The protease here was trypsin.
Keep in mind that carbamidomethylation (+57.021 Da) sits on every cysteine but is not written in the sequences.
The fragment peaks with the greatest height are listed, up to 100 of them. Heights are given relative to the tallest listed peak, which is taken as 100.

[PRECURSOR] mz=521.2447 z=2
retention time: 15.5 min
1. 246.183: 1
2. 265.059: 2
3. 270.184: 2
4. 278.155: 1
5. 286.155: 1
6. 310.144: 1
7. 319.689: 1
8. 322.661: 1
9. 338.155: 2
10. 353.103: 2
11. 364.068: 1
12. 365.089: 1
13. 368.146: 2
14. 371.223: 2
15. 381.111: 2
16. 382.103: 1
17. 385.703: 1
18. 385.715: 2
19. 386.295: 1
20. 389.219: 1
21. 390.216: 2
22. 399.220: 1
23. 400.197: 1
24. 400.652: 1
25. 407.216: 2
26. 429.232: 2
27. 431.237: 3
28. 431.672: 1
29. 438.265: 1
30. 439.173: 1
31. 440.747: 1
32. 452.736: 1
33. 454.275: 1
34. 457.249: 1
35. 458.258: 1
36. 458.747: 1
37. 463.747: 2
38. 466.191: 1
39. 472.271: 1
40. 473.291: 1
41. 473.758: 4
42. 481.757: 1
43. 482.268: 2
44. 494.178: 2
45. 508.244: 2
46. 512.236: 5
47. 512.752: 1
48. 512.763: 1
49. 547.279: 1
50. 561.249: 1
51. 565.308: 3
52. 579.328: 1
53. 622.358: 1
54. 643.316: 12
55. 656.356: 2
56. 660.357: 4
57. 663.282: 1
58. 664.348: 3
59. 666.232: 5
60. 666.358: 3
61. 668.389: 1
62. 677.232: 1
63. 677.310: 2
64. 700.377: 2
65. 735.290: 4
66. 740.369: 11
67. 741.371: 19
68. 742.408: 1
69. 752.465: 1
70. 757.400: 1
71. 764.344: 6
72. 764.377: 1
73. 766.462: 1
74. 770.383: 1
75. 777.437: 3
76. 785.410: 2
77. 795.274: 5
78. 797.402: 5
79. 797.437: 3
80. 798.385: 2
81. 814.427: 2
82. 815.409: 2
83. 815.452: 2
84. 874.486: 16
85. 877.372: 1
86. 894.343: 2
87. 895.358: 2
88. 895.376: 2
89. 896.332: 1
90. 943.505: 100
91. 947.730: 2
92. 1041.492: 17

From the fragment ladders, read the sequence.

Precursor: m/z 521.2447; charge: 2+; neutral mass: 1040.475 Da.

Take water plus a proton (19.018) as the start and read the y series from the C-terminus:
y2 278.155: +259.137 = a gap, perhaps K + M
y4 508.244: +230.089 = a gap, perhaps E + T, or M + V
y5 664.348: +156.104 = R
y6 777.437: +113.089 = L/I
y7 874.486: +97.049 = P
Spacing between the final y ion and MH+: 167.00 = S(+79.97)

b ions in order from the N-terminus, measured from a proton (1.007):
b? 265.059: +264.052 = a gap (residues unknown)
b? 663.282: +398.223 = a gap (residues unknown)
b? 764.344: +101.062 = T
b? 895.376: +131.032 = M
MH+ less water exceeds the last b ion by 128.10, corresponding to K

Joining the ladders at b 663.282 and y 508.244: 129.04 = E

The matching sequence is S[+79.9663]PIRETMK, which has a calculated mass of 1040.473 Da. The mass differences alone cannot distinguish L from I.

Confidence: 99%
Explained peaks: 874.486 -> y(7); 764.344 -> b(6); 797.402 -> b(7)-H3PO4; 512.236 -> parent-H2O++; 777.437 -> y(6); 666.358 -> b(6)-H3PO4; 664.348 -> y(5); 565.308 -> b(5)-H3PO4; 265.059 -> b(2); 508.244 -> y(4); 429.232 -> y(7)-NH3++; 895.376 -> b(7); 663.282 -> b(5); 278.155 -> y(2); 877.372 -> b(7)-H2O; 389.219 -> y(6)++